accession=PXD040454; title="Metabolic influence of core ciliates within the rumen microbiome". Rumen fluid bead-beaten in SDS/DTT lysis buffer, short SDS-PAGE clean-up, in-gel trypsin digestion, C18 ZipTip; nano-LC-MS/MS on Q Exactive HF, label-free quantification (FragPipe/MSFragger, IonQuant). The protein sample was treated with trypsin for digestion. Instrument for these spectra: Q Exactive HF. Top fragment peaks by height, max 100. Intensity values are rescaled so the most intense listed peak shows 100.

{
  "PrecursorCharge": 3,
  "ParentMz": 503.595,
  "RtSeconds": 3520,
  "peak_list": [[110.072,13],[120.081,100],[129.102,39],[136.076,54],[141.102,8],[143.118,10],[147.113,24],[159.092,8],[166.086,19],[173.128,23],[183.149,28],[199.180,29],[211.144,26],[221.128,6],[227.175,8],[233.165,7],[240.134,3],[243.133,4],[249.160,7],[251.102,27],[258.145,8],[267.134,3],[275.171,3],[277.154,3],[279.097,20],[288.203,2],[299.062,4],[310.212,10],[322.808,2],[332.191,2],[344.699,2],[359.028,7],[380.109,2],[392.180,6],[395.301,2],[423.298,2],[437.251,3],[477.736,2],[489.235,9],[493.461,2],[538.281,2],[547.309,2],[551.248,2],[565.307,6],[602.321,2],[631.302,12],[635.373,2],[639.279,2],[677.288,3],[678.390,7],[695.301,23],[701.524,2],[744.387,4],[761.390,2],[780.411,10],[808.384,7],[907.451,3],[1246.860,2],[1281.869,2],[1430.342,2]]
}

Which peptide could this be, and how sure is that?
DYLPIVLGSEM(ox)QK
Estimated confidence: 0.99
Other possibilities: n/a

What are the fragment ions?
y1 = 147.113 | y2 = 275.171 | y4 = 551.248 | y6 = 695.301 | y7 = 808.384 | y8 = 907.451 | b2 = 279.097 | b3 = 392.180 | b4 = 489.235 | b5 = 602.321 | y1-H2O = 129.102 | y2-NH3 = 258.145 | y6-CH4SO = 631.302 | y6-H2O = 677.288 | y7-CH4SO = 744.387 | a2 = 251.102 | int(PIV) = 310.212 | int(LPIV) = 423.298 | immonium Y = 136.076

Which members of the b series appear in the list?
b2, b3, b4 and b5.